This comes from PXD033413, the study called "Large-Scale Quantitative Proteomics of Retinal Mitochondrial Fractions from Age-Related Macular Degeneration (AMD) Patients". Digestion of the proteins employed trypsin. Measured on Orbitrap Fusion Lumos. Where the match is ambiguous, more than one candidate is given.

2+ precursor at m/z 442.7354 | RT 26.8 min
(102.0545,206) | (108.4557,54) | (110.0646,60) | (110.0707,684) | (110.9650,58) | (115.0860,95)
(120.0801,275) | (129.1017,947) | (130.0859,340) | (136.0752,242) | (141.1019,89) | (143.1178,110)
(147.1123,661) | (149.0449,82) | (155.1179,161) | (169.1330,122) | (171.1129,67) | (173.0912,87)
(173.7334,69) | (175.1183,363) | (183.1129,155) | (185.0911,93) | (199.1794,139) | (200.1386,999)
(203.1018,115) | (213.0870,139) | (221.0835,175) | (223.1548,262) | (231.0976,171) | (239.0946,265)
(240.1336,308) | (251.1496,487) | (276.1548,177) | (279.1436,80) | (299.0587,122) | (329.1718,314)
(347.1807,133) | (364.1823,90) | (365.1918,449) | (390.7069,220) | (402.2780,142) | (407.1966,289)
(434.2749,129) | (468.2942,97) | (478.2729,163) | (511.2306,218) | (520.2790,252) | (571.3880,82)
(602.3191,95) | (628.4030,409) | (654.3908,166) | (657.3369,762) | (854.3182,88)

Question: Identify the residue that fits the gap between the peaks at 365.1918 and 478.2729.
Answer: Observed difference: 113.0811. Matching residue: leucine or isoleucine (L/I). Residue mass: 113.0841.

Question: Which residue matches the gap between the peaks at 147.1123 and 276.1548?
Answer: Subtraction gives 129.0425, which matches the residue mass of glutamate (E) (129.0426).

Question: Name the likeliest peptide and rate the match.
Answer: NIHIMEK
Posterior probability: 99%

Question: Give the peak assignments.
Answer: y1 147.1123; y2 276.1548; y3 407.1966; y4 520.2790; y5 657.3369; y5++ 329.1718; b3 365.1918; b4 478.2729; y1-H2O 129.1017; y1-NH3 130.0859; b3-H2O 347.1807; a2 200.1386; IH-CO internal 223.1548; IH internal 251.1496; HIME internal 511.2306; E immonium 102.0545; H immonium 110.0707

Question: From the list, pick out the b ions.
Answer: b3 and b4.

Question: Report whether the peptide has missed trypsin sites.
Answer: No missed cleavages.

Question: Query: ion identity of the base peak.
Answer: It is a2 at m/z 200.1386: the first 2 residues (NI), charge 1+, minus CO.

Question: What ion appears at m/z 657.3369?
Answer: m/z 657.3369 is y5: the last 5 residues (HIMEK), charge 1+.